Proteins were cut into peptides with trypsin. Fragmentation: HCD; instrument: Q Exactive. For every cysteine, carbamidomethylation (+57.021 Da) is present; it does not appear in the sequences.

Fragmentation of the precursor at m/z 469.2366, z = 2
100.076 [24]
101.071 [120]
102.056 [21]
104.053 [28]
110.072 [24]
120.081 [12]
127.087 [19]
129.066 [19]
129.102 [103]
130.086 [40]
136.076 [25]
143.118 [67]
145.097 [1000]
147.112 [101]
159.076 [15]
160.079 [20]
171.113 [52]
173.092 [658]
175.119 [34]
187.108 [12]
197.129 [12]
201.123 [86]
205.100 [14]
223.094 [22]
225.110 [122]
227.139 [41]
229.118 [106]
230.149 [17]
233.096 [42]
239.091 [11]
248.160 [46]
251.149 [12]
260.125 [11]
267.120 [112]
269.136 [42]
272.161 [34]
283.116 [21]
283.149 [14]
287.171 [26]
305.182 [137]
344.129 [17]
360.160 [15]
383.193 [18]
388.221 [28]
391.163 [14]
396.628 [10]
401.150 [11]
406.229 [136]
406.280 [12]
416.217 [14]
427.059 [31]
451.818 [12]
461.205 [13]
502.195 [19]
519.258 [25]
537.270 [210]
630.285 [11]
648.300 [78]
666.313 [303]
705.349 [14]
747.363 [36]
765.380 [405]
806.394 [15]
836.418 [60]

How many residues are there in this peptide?
Peptide length = 9 residues.

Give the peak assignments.
- 147.112: y1
- 248.160: y2
- 305.182: y3
- 406.229: y4
- 537.270: y5
- 269.136: y5++
- 666.313: y6
- 765.380: y7
- 383.193: y7++
- 836.418: y8
- 173.092: b2
- 272.161: b3
- 129.102: y1-H2O
- 130.086: y1-NH3
- 230.149: y2-H2O
- 287.171: y3-H2O
- 388.221: y4-H2O
- 519.258: y5-H2O
- 648.300: y6-H2O
- 747.363: y7-H2O
- 145.097: a2
- 143.118: internal AV-CO
- 159.076: internal TG
- 171.113: internal AV
- 201.123: internal VE-CO
- 205.100: internal MT-CO
- 229.118: internal VE
- 233.096: internal MT
- 260.125: internal TGT
- 360.160: internal VEM
- 391.163: internal MTGT
- 461.205: internal VEMT
- 102.056: immonium E
- 104.053: immonium M

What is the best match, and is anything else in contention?
TAVEMTGTK (prob. 99%)

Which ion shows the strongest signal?
Ion a2 is the peak at m/z 145.097: the first 2 residues (TA), charge 1+, minus CO.